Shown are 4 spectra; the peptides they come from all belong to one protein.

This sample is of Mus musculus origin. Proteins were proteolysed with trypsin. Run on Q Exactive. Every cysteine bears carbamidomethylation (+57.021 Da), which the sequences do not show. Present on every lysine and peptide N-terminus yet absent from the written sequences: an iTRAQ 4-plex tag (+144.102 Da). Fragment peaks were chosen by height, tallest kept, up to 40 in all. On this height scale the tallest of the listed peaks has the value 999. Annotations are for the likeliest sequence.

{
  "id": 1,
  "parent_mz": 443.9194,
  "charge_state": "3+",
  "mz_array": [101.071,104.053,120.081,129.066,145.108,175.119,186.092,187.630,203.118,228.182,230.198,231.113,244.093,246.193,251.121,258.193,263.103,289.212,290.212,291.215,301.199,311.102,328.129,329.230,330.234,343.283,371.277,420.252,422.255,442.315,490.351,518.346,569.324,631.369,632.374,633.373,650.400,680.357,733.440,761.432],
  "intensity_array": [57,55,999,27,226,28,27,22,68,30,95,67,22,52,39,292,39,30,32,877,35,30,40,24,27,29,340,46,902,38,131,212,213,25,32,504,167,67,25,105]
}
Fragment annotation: y1 = 291.215 | y2 = 422.255 | y3 = 569.324 | b1 = 258.193 | b2 = 371.277 | b3 = 518.346 | b4 = 633.373 | b5 = 761.432 | y2-NH3 2+ = 203.118 | y4-NH3 = 680.357 | a1 = 230.198 | a2 = 343.283 | a3 = 490.351 | a5 = 733.440 | internal DQ = 244.093 | internal FD = 263.103 | Q immonium = 101.071 | M immonium = 104.053 | F immonium = 120.081 | whole tag = 145.108
Top hit: LLFDQFMK
Probability correct: 99%
Next best: none close

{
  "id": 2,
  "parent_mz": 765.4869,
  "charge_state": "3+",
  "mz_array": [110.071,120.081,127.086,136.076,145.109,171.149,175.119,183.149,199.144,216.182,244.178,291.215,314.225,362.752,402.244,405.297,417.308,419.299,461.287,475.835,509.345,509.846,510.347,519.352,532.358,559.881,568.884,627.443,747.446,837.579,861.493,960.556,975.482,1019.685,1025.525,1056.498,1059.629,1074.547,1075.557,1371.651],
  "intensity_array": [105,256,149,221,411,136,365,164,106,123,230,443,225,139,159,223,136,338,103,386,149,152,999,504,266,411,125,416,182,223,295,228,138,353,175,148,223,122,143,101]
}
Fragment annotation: y1 = 291.215 | y3 = 532.358 | y5 = 747.446 | y6 = 861.493 | y7 = 960.556 | y8 = 1059.629 | b1 = 417.308 | b3 = 627.443 | b3 2+ = 314.225 | b4 2+ = 362.752 | b5 = 837.579 | b5 2+ = 419.299 | b6 2+ = 475.835 | b7 2+ = 519.352 | b8 2+ = 568.884 | y2-NH3 = 402.244 | b7-H2O = 1019.685 | b7-H2O 2+ = 510.347 | b8-H2O 2+ = 559.881 | internal VV-CO = 171.149 | internal VV = 199.144 | whole tag = 145.109
Top hit: KPIPLLSVVVVNSQLQK
Probability correct: 99%
Next best: none close

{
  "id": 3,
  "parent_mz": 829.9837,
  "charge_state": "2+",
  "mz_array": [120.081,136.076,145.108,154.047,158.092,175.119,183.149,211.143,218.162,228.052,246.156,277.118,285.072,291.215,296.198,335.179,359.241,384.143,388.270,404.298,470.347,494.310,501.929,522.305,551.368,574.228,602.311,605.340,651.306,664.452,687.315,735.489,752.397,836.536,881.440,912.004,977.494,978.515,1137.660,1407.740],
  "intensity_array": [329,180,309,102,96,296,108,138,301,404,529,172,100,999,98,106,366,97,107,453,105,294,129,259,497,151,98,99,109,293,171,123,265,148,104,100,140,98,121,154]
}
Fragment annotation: y1 = 291.215 | y2 = 404.298 | y3 = 551.368 | y4 = 664.452 | y5 = 735.489 | y6 = 836.536 | y9 = 1137.660 | b1 = 246.156 | b2 = 359.241 | b3 = 522.305 | b5 = 752.397 | b4-H2O = 605.340 | a1 = 218.162 | a3 = 494.310 | F immonium = 120.081 | Y immonium = 136.076 | whole tag = 145.108
Top hit: TLYTEATALFIK
Probability correct: 99%
Next best: none close

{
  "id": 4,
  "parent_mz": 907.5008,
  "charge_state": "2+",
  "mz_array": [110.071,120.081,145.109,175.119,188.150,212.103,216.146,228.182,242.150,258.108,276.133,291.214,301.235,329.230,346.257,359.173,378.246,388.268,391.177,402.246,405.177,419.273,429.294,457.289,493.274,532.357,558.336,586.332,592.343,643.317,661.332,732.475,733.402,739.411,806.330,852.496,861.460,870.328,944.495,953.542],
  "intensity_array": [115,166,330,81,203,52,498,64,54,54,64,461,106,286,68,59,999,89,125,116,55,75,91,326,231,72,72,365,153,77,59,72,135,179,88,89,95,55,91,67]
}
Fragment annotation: y1 = 291.214 | y2 = 378.246 | y3 = 493.274 | y4 = 592.343 | y5 = 739.411 | y6 = 852.496 | y7 = 953.542 | b1 = 216.146 | b2 = 329.230 | b3 = 457.289 | b4 = 586.332 | b5 = 733.402 | b6 = 861.460 | b7-H2O = 944.495 | a1 = 188.150 | a2 = 301.235 | a3 = 429.294 | a4 = 558.336 | internal IQ = 242.150 | internal QE = 258.108 | internal FQ = 276.133 | internal QEF = 405.177 | F immonium = 120.081 | whole tag = 145.109
Top hit: AIQEFQTLFVDSK
Probability correct: 99%
Next best: none close

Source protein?
Acyl-coenzyme A thioesterase THEM4 (Them4, Q3UUI3).

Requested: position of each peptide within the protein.
LLFDQFMK (50-57), AIQEFQTLFVDSK (77-89), KPIPLLSVVVVNSQLQK (176-192), TLYTEATALFIK (211-222).

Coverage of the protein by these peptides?
In residues: 50 of 230, or 22%.